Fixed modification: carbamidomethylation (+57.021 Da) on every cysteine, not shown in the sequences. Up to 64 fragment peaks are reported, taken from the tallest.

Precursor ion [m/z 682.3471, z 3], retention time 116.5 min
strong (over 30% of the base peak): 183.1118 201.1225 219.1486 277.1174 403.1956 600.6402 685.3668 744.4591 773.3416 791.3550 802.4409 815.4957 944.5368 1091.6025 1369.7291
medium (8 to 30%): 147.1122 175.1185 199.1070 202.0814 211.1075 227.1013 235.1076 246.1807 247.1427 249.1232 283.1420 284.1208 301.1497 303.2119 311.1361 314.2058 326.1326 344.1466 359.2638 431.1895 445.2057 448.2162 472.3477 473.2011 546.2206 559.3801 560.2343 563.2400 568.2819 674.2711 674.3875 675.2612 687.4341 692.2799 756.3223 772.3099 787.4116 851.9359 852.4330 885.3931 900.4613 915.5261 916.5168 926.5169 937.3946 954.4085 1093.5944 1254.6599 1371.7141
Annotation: 147.1122: y1, 201.1225: a2, 202.0814: int SN, 211.1075: b2-H2O, 235.1076: int FS, 246.1807: y2, 249.1232: int FE-CO, 277.1174: int FE, 283.1420: int YF-CO, 301.1497: int SNV, 311.1361: int YF, 314.2058: int SLL, 326.1326: b3-H2O, 344.1466: b3, 359.2638: y3, 448.2162: int FSNV, 472.3477: y4, 473.2011: b4-H2O, 559.3801: y5, 560.2343: b5-H2O, 674.2711: b6-H2O, 675.2612: b6-NH3, 687.4341: y6, 692.2799: b6, 744.4591: y7, 773.3416: b7-H2O, 791.3550: b7, 815.4957: y8, 926.5169: y9-H2O, 937.3946: b8-NH3, 944.5368: y9, 954.4085: b8, 1091.6025: y10, 1254.6599: y11
Putative IDs:
1. EVDFSNVYFEAGQSLLVK: 0.99
Molecular formula: C94H141N21O30 | Mass error: +2.0 ppm | Explained intensity: 57% | Bond coverage: 13 of 17 | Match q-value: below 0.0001 | Protein: Glutamine ABC transporter (Glutamine-binding lipoprotein) (BATR1942_11435, A0ABM5LZH1) | Species: Bacillus atrophaeus | Residues the ladder does not order: E1-D3, F4-N6

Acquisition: The origin of the sample is Bacillus atrophaeus ATCC 9372. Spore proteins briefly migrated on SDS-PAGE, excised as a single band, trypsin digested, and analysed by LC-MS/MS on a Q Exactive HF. The sample: strain: ATCC 9372; material: spores; extract: SDS-PAGE single band, trypsin digest. The peptides come from proteins digested with trypsin. Analysis was carried out on Q Exactive HF.